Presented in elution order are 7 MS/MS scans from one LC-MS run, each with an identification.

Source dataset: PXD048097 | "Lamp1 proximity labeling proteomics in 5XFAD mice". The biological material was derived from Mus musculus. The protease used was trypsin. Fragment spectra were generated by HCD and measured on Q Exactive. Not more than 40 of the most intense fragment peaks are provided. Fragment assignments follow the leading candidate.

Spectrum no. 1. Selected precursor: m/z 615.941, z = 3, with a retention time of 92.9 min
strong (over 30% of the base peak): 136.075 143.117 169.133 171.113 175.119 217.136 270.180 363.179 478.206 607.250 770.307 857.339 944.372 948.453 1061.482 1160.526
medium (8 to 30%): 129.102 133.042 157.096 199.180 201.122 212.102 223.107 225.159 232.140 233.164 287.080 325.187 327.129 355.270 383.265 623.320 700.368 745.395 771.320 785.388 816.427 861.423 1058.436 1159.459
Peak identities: {"136.075": "imm. Y", "770.307": "y6+", "607.250": "y5+", "363.179": "y3+", "270.180": "b3+", "478.206": "y4+", "857.339": "y7+", "944.372": "y8+", "175.119": "y1+", "171.113": "internal GL", "143.117": "internal GL-CO", "129.102": "a2+", "355.270": "a4+", "232.140": "y2+", "157.096": "b2+", "133.042": "imm. C(cam)", "1159.459": "y10+", "383.265": "b4+"}
Ranked matches:
#1 VGLIGSC[Carbamidomethyl]TNSSYEDMGR | 99%

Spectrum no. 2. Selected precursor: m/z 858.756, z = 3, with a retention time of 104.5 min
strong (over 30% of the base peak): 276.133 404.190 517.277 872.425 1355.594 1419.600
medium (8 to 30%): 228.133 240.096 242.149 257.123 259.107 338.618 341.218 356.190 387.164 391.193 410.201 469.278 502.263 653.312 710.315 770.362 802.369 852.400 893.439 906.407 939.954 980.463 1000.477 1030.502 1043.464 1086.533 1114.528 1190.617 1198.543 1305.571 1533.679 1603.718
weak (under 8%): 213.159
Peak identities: {"276.133": "b2+", "404.190": "b3+", "1419.600": "y12+", "517.277": "b4+", "906.407": "y7+", "1043.464": "y8+", "341.218": "internal QLV", "257.123": "internal QQ", "1603.718": "y14+", "259.107": "b2-NH3+", "228.133": "internal VQ", "710.315": "y12++", "387.164": "b3-NH3+", "242.149": "internal QL", "469.278": "internal QQLV", "802.369": "y14++", "391.193": "y3+", "356.190": "internal VQQ", "213.159": "internal LV"}
Ranked matches:
#1 FQQLVQQVALGTM[Oxidation]AHC[Carbamidomethyl]QNLTDR | 90%

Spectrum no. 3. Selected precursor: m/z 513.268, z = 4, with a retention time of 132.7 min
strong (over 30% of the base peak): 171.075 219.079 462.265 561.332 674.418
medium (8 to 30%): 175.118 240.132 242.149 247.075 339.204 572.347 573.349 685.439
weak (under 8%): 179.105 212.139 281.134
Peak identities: {"462.265": "y4+", "219.079": "a2+", "561.332": "y5+", "674.418": "y6+", "240.132": "internal PAA", "247.075": "b2+", "175.118": "y1+", "242.149": "internal AGL"}
Ranked matches:
#1 DMAGLLKPAAC[Carbamidomethyl]TM[Oxidation]LVSSLR | 85%
#2 DM[Oxidation]AGLLKPAAC[Carbamidomethyl]TMLVSSLR | 5%
The peaks do not settle the modification site.

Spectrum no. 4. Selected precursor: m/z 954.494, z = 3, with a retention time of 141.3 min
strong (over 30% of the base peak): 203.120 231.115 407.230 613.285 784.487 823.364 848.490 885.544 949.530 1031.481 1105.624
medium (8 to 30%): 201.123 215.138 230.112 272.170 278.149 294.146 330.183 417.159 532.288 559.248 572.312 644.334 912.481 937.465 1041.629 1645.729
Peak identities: {"949.530": "y9+", "1031.481": "b10+", "203.120": "a2+", "848.490": "y8+", "231.115": "b2+", "1105.624": "y11+", "784.487": "y8-CH4SO+", "407.230": "y3+", "613.285": "internal PVTAED", "330.183": "b3+", "1041.629": "y11-CH4SO+", "294.146": "y2+", "215.138": "internal LT", "201.123": "internal VT", "417.159": "internal TAED", "230.112": "internal TGA"}
Ranked matches:
#1 MVVASDKDGQPVTAEDLGVTGALTVLM[Oxidation]K | 90%

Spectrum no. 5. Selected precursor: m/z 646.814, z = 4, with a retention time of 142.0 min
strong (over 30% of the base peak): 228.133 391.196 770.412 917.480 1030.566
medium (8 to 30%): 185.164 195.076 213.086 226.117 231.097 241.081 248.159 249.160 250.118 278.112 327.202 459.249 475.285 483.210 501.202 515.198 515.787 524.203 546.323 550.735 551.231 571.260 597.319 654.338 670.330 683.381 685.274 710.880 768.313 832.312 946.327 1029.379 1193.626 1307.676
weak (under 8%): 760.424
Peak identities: {"917.480": "y8+", "770.412": "y7+", "228.133": "internal LN", "391.196": "internal LNY", "1030.566": "y9+", "710.880": "y12++", "685.274": "b6-H2O+", "250.118": "internal NY-CO", "683.381": "y6+", "546.323": "y5+", "248.159": "y2+", "524.203": "b9-H2O++", "654.338": "y11++", "1193.626": "y10+", "459.249": "y8++", "278.112": "internal NY", "241.081": "b2-H2O+", "231.097": "a2+", "597.319": "y10++", "832.312": "b7-H2O+", "475.285": "y4+", "1307.676": "y11+", "515.787": "y9++", "327.202": "internal VLN"}
Ranked matches:
#1 EENKSDM[Oxidation]NTVLNYIFSHAQVTK | 99%

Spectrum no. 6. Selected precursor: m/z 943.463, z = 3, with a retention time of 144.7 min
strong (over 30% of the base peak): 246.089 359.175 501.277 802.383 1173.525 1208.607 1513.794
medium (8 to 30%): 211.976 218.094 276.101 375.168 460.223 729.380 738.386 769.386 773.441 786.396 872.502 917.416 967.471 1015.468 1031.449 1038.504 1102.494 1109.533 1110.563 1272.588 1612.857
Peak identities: {"501.277": "y4+", "802.383": "y7+", "359.175": "b3+", "1173.525": "y11+", "246.089": "b2+", "1208.607": "y12-CH4SO+", "218.094": "a2+", "738.386": "y7-CH4SO+", "917.416": "y8+", "786.396": "b8+", "1031.449": "y9+", "1109.533": "y11-CH4SO+", "1272.588": "y12+", "1102.494": "y10+", "460.223": "b4+"}
Ranked matches:
#1 NMITGTAPLDGC[Carbamidomethyl]ILVVAANDGPM[Oxidation]PQTR | 90%

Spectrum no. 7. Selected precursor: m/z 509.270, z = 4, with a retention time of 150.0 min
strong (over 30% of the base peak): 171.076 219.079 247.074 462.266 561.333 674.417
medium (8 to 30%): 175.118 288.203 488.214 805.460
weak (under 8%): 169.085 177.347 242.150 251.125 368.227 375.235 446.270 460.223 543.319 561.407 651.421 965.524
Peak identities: {"462.266": "y4+", "561.333": "y5+", "219.079": "a2+", "674.417": "y6+", "247.074": "b2+", "175.118": "y1+", "805.460": "y7+", "488.214": "b5+", "288.203": "y2+", "375.235": "y3+", "543.319": "y5-H2O+", "242.150": "internal AGL", "460.223": "a5+", "368.227": "internal KPAA"}
Ranked matches:
#1 DMAGLLKPAAC[Carbamidomethyl]TMLVSSLR | 99%